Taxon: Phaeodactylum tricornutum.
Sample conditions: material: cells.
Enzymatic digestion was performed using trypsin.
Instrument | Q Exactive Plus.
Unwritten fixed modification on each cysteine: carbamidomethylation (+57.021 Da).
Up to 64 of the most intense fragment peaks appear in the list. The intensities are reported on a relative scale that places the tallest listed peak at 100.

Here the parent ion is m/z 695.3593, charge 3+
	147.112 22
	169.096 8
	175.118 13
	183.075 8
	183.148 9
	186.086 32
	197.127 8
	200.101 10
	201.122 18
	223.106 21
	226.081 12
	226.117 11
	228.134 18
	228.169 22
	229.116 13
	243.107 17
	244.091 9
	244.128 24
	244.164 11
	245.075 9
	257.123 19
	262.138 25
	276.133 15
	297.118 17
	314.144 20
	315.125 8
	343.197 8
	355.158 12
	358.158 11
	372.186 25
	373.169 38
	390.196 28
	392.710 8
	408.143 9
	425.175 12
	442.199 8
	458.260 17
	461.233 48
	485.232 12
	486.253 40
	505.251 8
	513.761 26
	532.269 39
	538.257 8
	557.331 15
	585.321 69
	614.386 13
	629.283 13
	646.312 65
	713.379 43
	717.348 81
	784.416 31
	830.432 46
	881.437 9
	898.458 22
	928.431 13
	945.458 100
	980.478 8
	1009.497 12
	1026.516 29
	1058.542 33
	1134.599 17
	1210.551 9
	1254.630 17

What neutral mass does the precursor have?
It is 2083.056 Da, since (m/z − 1.00728) × 3 gives that value.

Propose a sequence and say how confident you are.
1. KDEIVQANQLDLANAAQDK (secure)

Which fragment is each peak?
147.112 = y1+ | 186.086 = int AN | 200.101 = int QA | 201.122 = int LD-CO | 226.117 = b2-H2O+ | 228.134 = int VQ | 229.116 = int LD | 243.107 = int NQ | 244.091 = int QD | 244.128 = b2+ | 245.075 = int DE | 257.123 = int ANA | 262.138 = y2+ | 314.144 = int QAN | 315.125 = int AQD | 355.158 = b3-H2O+ | 358.158 = int DEI | 372.186 = y3-H2O+ | 373.169 = b3+ | 390.196 = y3+ | 392.710 = b7++ | 442.199 = int QANQ | 458.260 = a4+ | 461.233 = y4+ | 486.253 = b4+ | 505.251 = b9-NH3++ | 513.761 = b9++ | 532.269 = y5+ | 585.321 = b5+ | 629.283 = y6-NH3+ | 646.312 = y6+ | 713.379 = b6+ | 717.348 = y7+ | 784.416 = b7+ | 830.432 = y8+ | 881.437 = b8-NH3+ | 898.458 = b8+ | 928.431 = y9-NH3+ | 945.458 = y9+ | 1009.497 = b9-NH3+ | 1026.516 = b9+ | 1058.542 = y10+ | 1254.630 = b11+

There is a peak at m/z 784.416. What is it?
The signal at m/z 784.416 is annotated b7+: the first 7 residues (KDEIVQA), charge 1+.